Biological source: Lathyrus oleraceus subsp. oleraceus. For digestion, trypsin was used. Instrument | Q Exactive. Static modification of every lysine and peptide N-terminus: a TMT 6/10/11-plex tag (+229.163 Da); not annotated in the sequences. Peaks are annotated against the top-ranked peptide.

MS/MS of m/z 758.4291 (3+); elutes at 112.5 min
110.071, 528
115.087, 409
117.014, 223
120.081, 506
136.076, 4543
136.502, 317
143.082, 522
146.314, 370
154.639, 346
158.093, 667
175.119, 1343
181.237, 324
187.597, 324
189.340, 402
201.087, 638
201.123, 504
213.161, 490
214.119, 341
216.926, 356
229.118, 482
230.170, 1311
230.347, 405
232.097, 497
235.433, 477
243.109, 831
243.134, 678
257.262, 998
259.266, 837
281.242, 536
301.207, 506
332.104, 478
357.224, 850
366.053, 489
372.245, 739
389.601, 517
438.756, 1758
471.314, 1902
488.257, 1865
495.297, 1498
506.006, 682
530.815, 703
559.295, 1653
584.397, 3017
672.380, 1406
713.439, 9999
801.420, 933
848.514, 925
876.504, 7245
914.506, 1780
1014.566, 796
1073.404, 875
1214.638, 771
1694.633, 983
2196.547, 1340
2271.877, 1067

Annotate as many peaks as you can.
175.119 y1+, 488.257 y5+, 559.295 y6+, 672.380 y7+, 801.420 y8+, 914.506 y9+, 301.207 b1+, 372.245 b2+, 471.314 b3+, 584.397 b4+, 713.439 b5+, 876.504 b6+, 158.093 y1-NH3+, 848.514 a6+, 115.087 int(AA-CO), 143.082 int(AA), 201.087 int(AE), 201.123 int(EV-CO), 213.161 int(VL), 229.118 int(EV), 243.109 int(AGN), 243.134 int(LE), 136.076 Imm-Y, 230.170 cleaved tag

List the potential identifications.
AAVLEYLAAEVLELAGNAAR
Confidence in the match: very strong

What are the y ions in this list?
y1, y5, y6, y7, y8 and y9.